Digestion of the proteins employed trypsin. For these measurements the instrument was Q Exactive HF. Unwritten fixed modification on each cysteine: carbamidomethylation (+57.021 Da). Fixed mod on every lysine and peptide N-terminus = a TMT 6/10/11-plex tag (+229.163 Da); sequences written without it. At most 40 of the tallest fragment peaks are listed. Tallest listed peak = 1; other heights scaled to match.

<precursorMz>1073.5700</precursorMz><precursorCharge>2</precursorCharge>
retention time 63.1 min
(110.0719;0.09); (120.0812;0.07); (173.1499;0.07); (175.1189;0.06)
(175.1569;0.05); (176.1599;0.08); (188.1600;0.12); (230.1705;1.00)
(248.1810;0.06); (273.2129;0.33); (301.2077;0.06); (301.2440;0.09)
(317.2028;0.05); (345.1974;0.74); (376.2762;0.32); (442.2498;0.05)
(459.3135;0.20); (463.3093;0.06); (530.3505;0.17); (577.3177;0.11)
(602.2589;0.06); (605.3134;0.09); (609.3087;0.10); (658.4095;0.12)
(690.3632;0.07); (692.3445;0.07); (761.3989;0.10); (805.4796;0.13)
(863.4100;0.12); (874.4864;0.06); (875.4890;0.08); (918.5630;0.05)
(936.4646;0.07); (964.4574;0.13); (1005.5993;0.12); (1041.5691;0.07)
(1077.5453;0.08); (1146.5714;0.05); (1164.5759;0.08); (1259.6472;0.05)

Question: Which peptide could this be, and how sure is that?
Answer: DPYSGNTISLFQAM[Oxidation]K
Confidence: 99%

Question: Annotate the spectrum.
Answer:
* 376.2762 = y1
* 345.1974 = b1
* 442.2498 = b2
* 605.3134 = b3
* 692.3445 = b4
* 863.4100 = b6
* 964.4574 = b7
* 1077.5453 = b8
* 1164.5759 = b9
* 459.3135 = y2-CH4SO
* 530.3505 = y3-CH4SO
* 658.4095 = y4-CH4SO
* 805.4796 = y5-CH4SO
* 918.5630 = y6-CH4SO
* 1005.5993 = y7-CH4SO
* 1146.5714 = b9-H2O
* 1259.6472 = b10-H2O
* 317.2028 = a1
* 577.3177 = a3
* 936.4646 = a7
* 1041.5691 = precursor-CH4SO^2
* 120.0812 = imm(F)
* 230.1705 = tag ion

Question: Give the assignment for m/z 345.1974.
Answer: m/z 345.1974 represents b1, namely the first residue (D), charge 1+.

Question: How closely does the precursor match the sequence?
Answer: The theoretical value, m/z 1073.5664, yields a relative error of +3.4 ppm.